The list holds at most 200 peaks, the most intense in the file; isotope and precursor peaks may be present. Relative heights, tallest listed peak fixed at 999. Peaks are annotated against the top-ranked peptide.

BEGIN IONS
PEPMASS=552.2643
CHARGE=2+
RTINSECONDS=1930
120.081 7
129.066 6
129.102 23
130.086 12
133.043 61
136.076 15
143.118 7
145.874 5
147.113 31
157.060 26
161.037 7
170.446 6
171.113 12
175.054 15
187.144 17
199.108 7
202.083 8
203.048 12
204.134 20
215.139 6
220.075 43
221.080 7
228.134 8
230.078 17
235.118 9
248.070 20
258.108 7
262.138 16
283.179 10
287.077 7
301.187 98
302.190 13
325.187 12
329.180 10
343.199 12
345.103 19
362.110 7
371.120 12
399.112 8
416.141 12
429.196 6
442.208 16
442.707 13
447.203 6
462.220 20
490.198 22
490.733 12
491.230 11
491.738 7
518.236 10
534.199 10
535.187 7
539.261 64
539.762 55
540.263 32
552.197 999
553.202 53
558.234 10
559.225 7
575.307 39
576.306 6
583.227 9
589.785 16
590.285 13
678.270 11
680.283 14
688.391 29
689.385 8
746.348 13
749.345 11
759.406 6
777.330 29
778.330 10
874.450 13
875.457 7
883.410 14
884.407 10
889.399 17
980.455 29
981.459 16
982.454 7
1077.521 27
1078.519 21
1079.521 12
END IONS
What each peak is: y1 = 147.113 | y2 = 262.138 | y4 = 462.220 | y5 = 575.307 | y6 = 688.391 | y8 = 874.450 | b2 = 230.078 | b3 = 345.103 | b4 = 416.141 | y1-18 = 129.102 | y1-17 = 130.086 | b4-17 = 399.112 | a2 = 202.083 | internal LAED = 429.196 | y5 isotope = 576.306 | y8 isotope = 875.457
Candidate: DNDAILAEDK, very high
Modified residues: none
Chemical formula: C45H74N12O20
Calculated mass: 1102.5142 Da
Precursor mass error: -0.2 ppm
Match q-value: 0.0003
Protein match: Adenosine kinase (AO090009000617, Q2UTS1)
Species: Aspergillus oryzae
Observed mass: 1102.514 Da
Residues whose order the peaks leave open: D1-N2, A7-E8

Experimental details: Species listed for the study: Lathyrus oleraceus and Aspergillus oryzae RIB40. Recorded for this sample: material: aqueous extract of colonized pea; time: 7 days; medium: whole yellow pea (solid-state fermentation). The digesting enzyme was trypsin. Tandem mass spectra were obtained on Orbitrap Exploris 480.